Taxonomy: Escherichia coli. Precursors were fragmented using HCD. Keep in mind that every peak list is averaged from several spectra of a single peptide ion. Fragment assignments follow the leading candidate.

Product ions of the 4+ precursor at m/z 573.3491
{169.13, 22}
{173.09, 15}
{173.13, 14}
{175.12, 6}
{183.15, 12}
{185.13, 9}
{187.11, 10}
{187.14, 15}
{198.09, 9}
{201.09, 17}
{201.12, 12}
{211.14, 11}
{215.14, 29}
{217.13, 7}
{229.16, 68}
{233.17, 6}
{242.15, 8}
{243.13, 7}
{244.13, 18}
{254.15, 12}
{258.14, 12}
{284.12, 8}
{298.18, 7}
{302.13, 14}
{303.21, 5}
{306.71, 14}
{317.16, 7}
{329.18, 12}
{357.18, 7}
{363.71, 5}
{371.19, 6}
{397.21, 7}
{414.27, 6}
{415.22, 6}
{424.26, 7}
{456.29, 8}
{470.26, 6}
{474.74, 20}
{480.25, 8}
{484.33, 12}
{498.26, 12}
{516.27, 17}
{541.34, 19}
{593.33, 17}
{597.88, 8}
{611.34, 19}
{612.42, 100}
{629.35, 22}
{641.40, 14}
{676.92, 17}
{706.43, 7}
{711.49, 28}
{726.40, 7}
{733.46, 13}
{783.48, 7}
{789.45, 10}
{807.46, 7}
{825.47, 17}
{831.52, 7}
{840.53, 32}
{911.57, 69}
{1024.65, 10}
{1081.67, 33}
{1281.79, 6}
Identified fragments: y2 (303.21); y5 (612.42); y5^2 (306.71); y6 (711.49); y7 (840.53); y8 (911.57); y8^2 (456.29); y9 (1024.65); y10 (1081.67); y10^2 (541.34); y11^2 (597.88); y12 (1281.79); y12^2 (641.40); y13^2 (676.92); y14^2 (733.46); y16^2 (831.52); b2 (215.14); b5 (516.27); b6 (629.35); b7 (726.40); b8 (825.47); b3-H2O (298.18); b5-H2O (498.26); b6-H2O (611.34); b8-H2O (807.46); a2 (187.14); internal-TA (173.09); internal-SL-CO (173.13); internal-LP-CO (183.15); internal-IA (185.13); internal-AE (201.09); internal-SL (201.12); internal-LP (211.14); internal-GIA (242.15); internal-EL (243.13); internal-SLG (258.14); internal-TAE-H2O (284.12); internal-TAE (302.13); internal-ASLG (329.18); internal-GIAE (371.19); internal-AEVP (397.21); internal-TAEL (415.22)
Candidate: LTTAELPVIASLGIAEVPVIRK - 0.99
Elemental formula: C105H184N26O30 | Calculated mass: 2289.3672 Da | Matched intensity: 72% | Source protein: Molybdopterin molybdenumtransferase (moeA, P12281) | Taxon: Escherichia coli